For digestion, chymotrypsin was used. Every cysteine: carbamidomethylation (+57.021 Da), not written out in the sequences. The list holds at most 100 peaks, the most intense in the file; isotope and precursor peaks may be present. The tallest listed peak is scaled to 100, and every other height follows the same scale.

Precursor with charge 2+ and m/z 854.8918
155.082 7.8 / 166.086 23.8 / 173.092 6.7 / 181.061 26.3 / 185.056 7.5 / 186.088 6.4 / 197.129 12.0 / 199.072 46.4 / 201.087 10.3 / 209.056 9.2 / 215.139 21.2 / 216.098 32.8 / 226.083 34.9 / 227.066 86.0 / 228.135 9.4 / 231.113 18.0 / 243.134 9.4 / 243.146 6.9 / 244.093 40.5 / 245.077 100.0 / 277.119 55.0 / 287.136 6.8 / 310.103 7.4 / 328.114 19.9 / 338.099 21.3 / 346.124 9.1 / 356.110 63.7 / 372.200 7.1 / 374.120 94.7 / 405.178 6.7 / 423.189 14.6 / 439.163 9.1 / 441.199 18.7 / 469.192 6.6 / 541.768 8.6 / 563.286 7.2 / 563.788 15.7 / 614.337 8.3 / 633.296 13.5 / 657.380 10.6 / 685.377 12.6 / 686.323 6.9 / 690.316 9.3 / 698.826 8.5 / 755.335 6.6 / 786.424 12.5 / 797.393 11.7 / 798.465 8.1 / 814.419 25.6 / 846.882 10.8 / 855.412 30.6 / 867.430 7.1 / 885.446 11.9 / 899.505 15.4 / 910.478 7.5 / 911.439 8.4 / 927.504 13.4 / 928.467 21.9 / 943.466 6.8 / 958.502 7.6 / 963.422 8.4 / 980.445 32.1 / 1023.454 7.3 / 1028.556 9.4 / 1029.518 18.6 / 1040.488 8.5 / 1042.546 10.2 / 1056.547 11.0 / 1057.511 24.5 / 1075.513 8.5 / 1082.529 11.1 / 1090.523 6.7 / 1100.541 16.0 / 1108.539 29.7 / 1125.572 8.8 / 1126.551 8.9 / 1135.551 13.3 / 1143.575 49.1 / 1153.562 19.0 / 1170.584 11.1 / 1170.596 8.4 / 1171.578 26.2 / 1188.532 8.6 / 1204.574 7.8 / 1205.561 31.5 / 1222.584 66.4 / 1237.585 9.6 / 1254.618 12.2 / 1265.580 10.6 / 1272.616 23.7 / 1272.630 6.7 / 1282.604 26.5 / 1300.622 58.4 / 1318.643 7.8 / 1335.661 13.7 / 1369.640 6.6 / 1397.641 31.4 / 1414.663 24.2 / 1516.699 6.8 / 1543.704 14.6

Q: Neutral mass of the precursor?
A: Subtract 1.00728 from the m/z and multiply the result by 2: 1707.769 Da.

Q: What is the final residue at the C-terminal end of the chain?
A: It is phenylalanine (F).

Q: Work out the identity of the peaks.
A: 166.086 = y1 | 980.445 = y8 | 1108.539 = y9 | 1222.584 = y10 | 1335.661 = y11 | 245.077 = b2 | 374.120 = b3 | 885.446 = b7 | 1100.541 = b9 | 1171.578 = b10 | 1300.622 = b11 | 1414.663 = b12 | 1543.704 = b13 | 277.119 = y2-H2O | 963.422 = y8-NH3 | 1090.523 = y9-H2O | 1204.574 = y10-H2O | 1205.561 = y10-NH3 | 1318.643 = y11-NH3 | 227.066 = b2-H2O | 356.110 = b3-H2O | 469.192 = b4-H2O | 867.430 = b7-H2O | 1082.529 = b9-H2O | 541.768 = b9-H2O++ | 1153.562 = b10-H2O | 1282.604 = b11-H2O | 1397.641 = b12-NH3 | 698.826 = b12-H2O++ | 346.124 = a3 | 1143.575 = a10 | 1272.616 = a11 | 173.092 = int. AE-CO | 186.088 = int. NA | 201.087 = int. AE | 215.139 = int. EI-CO | 216.098 = int. TN | 226.083 = int. EN-H2O | 228.135 = int. IN | 243.134 = int. EI | 243.146 = int. NK | 244.093 = int. EN | 287.136 = int. TNA | 372.200 = int. RTN

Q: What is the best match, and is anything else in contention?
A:
#1 EDEINKRTNAENEF [almost certain, 99%]

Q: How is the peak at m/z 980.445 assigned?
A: The ion observed at m/z 980.445 is y8. It represents the last 8 residues (RTNAENEF), charge 1+.

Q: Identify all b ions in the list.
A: b2, b3, b7, b9, b10, b11, b12 and b13.